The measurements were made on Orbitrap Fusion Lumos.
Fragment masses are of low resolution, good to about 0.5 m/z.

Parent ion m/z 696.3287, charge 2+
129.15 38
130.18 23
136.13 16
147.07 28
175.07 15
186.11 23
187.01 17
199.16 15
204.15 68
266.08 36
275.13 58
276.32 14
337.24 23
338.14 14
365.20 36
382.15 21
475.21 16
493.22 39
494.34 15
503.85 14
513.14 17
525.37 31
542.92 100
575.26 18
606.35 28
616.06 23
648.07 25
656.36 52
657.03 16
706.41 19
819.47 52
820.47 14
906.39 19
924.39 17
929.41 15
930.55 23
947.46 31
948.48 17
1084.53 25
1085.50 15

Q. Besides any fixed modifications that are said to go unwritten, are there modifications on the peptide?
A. Yes, report phosphorylation on S9.

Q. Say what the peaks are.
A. 147.07 [y1 +K]; 204.15 [y2 +G]; 275.13 [y3 +A]; 365.20 [b4]; 493.22 [b5 +Q]; 606.35 [b6 +L]; 186.11 [y2-H2O]; 929.41 [y9-H3PO4]; 475.21 [b5-H2O]; 819.47 [b8-H2O]; 906.39 [b9-H3PO4]; 337.24 [a4]; 129.15 [b2 or y1-H2O]; 494.34 [b5 M+1]; 820.47 [b8-H2O M+1]

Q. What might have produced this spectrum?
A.
* GAVHQLCQS(ph)LAGK (prob. 0.99)